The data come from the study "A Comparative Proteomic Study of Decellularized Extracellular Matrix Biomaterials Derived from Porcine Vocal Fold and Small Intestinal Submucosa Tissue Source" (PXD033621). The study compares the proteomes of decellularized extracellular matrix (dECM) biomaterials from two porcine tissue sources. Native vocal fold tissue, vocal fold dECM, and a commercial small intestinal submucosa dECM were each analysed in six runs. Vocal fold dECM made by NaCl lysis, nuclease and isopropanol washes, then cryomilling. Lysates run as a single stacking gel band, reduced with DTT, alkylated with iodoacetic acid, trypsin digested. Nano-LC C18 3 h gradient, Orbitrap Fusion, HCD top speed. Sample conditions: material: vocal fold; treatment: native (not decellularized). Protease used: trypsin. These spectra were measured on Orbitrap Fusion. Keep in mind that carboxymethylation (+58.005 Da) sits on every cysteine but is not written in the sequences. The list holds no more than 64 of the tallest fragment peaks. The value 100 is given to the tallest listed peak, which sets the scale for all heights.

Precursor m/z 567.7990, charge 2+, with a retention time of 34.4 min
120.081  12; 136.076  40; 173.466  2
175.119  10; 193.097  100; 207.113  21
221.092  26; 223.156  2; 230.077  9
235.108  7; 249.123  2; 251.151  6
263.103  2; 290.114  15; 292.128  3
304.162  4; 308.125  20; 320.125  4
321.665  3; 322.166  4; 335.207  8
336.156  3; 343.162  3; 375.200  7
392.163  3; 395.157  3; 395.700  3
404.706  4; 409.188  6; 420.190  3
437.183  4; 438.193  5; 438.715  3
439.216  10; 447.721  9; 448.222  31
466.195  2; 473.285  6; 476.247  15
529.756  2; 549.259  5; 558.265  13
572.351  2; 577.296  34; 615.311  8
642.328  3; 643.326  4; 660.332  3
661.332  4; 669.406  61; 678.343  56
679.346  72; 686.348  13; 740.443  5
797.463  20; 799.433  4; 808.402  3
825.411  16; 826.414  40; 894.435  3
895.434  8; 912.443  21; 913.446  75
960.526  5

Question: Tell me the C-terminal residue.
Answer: Arginine, written R.

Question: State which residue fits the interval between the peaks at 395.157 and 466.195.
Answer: The gap is 71.038, which matches alanine (A), residue mass 71.037.

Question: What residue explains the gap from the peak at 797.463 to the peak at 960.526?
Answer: The interval measures 163.063 and matches tyrosine (Y), residue mass 163.063.

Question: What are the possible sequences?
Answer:
* SSYGAPVGAGIR	firm, 99%

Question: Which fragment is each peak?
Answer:
mz,ion
136.076,Y immonium
175.119,y1
320.125,b3-H2O
335.207,y7²⁺
395.157,b4
466.195,b5
473.285,y5
572.351,y6
669.406,y7
740.443,y8
797.463,y9
960.526,y10
Likely interfering peptide: GYSFTTTAER [z=2] - b2 221.092, y2 304.162, b3 308.125, y3 375.200, y4 476.247, y5 577.296, y6 678.343, y7 825.411, y8 912.443